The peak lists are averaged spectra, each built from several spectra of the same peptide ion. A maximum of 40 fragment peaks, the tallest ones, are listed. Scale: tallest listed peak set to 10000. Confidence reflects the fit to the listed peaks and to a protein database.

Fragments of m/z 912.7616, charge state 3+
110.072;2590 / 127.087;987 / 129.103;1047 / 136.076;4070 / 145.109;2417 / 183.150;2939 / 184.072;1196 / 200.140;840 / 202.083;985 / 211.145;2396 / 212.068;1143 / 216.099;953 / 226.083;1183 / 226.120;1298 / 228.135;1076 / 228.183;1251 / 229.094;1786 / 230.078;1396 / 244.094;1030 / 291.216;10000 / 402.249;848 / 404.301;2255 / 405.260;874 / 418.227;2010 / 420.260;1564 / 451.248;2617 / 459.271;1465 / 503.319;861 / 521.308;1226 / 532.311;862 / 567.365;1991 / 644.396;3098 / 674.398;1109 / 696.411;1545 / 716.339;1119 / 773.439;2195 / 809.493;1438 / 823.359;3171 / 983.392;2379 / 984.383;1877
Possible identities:
* (itraq4)-IC(cam)LIEGNQENDPLIC(cam)PC(cam)DC(cam)K(itraq4) [good, 90%]
Modified residues: an iTRAQ 4-plex tag on the N-terminus, carbamidomethylation on C2, carbamidomethylation on C15, carbamidomethylation on C17, carbamidomethylation on C19 and an iTRAQ 4-plex tag on K20
Formula: C107[13C]6H186N30[15N]2O38S4
Share of listed intensity explained: 41%
Stretches of unproven order: I1-C2, G6-I14, P16-D18
Fragment annotation: whole tag = 145.109; y1 = 291.216; b2 = 418.227; y2 = 451.248; a3 = 503.319; b4 = 644.396; b5 = 773.439; y5 = 823.359; y6 = 983.392; y6+i = 984.383

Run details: The sample under study is from Plasmodium falciparum. Precursor fragmentation: HCD.